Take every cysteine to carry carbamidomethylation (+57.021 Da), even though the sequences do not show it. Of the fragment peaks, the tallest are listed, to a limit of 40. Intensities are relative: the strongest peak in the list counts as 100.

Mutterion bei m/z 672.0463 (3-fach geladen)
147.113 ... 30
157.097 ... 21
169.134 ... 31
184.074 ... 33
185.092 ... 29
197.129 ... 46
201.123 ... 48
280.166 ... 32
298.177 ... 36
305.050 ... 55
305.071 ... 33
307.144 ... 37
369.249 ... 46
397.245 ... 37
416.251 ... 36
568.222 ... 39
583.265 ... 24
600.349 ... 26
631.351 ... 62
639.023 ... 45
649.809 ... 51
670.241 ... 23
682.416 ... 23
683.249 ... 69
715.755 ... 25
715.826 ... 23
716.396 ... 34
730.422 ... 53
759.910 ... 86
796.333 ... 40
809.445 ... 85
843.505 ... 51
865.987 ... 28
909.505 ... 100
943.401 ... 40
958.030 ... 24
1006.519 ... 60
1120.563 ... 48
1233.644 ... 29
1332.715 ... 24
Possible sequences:
#1 VPSLVSVVINPELQTPATK plus a sodium ion in place of a proton (+21.982 Da), site not determined (90%)
From protein: Reelin (Reln, Q60841)
Organism: Mus musculus
Neutral mass: 2013.117 Da
Labelled peaks: {"147.11": "y1", "157.10": "internal-PS-28", "169.13": "a2", "185.09": "internal-PS", "197.13": "b2", "201.12": "internal-SL", "280.17": "internal-PSL-18", "298.18": "internal-PSL", "369.25": "a4", "397.25": "b4", "416.25": "y4", "639.02": "y18(3+)", "682.42": "b7", "716.40": "y13(2+)", "759.91": "y14(2+)", "809.45": "y15(2+)", "865.99": "y16(2+)", "909.51": "y17(2+)", "958.03": "y18(2+)", "1006.52": "y9", "1120.56": "y10", "1233.64": "y11", "1332.72": "y12"}

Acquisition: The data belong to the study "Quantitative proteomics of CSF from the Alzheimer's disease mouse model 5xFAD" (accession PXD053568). Sampled organism(s): Mus musculus. Conditions of this sample: material: cerebrospinal fluid. Peptides were generated by digestion with trypsin. Instrument: Q Exactive HF (fragmentation by HCD).